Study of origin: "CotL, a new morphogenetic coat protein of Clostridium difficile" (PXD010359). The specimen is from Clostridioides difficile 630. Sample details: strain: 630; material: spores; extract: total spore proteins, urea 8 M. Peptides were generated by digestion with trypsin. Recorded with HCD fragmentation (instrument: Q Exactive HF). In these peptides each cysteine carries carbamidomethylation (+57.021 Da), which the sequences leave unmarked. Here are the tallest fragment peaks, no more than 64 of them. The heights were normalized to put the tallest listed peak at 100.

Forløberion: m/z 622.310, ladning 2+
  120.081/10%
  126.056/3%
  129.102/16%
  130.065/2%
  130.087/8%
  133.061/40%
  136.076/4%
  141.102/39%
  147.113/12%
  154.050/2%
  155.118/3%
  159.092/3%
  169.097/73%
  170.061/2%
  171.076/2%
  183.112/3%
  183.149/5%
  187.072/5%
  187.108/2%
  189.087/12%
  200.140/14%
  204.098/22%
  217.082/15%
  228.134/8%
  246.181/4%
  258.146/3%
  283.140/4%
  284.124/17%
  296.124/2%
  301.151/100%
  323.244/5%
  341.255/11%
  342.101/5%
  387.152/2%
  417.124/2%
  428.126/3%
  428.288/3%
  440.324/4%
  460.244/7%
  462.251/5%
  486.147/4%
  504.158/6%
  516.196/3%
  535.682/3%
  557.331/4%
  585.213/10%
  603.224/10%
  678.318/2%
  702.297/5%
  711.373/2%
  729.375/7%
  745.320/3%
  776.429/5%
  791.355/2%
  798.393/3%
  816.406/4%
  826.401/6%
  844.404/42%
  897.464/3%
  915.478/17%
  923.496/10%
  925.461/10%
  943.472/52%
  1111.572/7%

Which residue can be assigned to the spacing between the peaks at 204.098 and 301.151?
Difference 97.053, in line with proline (P) (residue mass 97.053).

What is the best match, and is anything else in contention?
{"KLVSEGDDVPAN": 0.99}

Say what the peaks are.
y1 (133.061); int. PA-CO (141.102); int. PA (169.097); y2-NH3 (187.072); int. VS (187.108); int. SE-CO (189.087); y2 (204.098); int. SE (217.082); y3-H2O (283.140); y3-NH3 (284.124); y3 (301.151); b3-H2O (323.244); b3 (341.255); int. GDDV (387.152); int. EGDD (417.124); b4 (428.288); b5 (557.331); b7-H2O (711.373); b7 (729.375); a8 (816.406); b8-H2O (826.401); b8 (844.404); a9 (915.478); b9-H2O (925.461); b9 (943.472); b11 (1111.572)

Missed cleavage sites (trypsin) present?
The sequence shows 1: after K1.

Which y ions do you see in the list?
y1, y2 and y3.

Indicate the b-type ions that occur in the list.
b3, b4, b5, b7, b8, b9 and b11.

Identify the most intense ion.
It is y3 at m/z 301.151: the last 3 residues (PAN), charge 1+.